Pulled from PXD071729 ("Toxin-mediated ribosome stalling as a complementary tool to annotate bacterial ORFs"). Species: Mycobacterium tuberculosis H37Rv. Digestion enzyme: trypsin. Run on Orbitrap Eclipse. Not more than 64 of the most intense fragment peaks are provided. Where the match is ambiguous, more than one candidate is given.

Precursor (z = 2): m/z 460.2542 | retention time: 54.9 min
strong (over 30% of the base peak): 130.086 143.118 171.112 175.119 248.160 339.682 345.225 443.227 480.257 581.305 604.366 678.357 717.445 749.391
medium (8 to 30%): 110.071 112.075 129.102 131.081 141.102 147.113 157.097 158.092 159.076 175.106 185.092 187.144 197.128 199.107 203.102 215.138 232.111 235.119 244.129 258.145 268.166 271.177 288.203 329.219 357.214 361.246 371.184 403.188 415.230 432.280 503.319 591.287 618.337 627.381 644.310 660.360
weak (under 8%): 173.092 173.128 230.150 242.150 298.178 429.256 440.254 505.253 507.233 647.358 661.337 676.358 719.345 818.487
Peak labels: 143.118: a2 | 158.092: y1-NH3 | 171.112: b2 | 175.119: y1 | 242.150: b3 | 339.682: y6++ | 440.254: b5 | 480.257: y4 | 581.305: y5 | 661.337: y6-NH3 | 678.357: y6 | 749.391: y7
Possible sequences: {"GIAPTGFTR": "99%"}
Mods: none; Formula: C41H66N12O12; Error: +1.7 ppm; Matched intensity: 37%; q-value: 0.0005; Source protein: Putative L-lactate dehydrogenase (lldD, P9WND5); Specificity: one end was not made by the enzyme